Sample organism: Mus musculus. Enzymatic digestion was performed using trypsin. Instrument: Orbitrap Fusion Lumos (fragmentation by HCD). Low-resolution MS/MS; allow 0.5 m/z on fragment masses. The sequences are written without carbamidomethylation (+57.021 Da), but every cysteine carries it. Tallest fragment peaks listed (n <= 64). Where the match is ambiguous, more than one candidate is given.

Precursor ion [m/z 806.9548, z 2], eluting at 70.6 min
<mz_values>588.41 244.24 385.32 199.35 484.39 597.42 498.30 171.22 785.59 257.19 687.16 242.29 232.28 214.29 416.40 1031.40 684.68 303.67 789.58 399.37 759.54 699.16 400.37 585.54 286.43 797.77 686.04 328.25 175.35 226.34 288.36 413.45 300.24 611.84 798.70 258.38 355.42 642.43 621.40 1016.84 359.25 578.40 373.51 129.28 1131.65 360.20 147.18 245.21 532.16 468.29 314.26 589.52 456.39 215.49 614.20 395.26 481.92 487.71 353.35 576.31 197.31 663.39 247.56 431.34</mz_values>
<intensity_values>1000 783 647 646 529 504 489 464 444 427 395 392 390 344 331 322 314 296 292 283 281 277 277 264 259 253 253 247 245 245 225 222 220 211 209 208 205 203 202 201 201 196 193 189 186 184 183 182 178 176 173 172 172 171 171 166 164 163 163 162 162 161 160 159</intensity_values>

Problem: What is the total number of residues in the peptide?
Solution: 14 amino acid residues.

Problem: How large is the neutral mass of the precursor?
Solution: It comes to 1611.895 Da, via (m/z − 1.00728) × 2.

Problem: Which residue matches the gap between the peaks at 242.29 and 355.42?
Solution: A residue mass of 113.08, that of leucine or isoleucine (L/I), matches the observed gap of 113.13.

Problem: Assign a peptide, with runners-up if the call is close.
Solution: QLIQNNIFEIGVPK
Chance of being right: 0.95

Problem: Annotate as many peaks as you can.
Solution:
129.28 y1-H2O
147.18 y1
214.29 a2
226.34 y2-H2O
242.29 b2
244.24 y2
355.42 b3
400.37 y4
597.42 b5
642.43 y6
789.58 y7

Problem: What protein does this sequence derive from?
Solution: Anoctamin-2 (Ano2, Q8CFW1), residues 687 to 700.

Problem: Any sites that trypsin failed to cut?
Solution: Count: 0.

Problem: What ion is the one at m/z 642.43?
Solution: The ion y6 gives the peak at m/z 642.43; it corresponds to the last 6 residues (EIGVPK), charge 1+.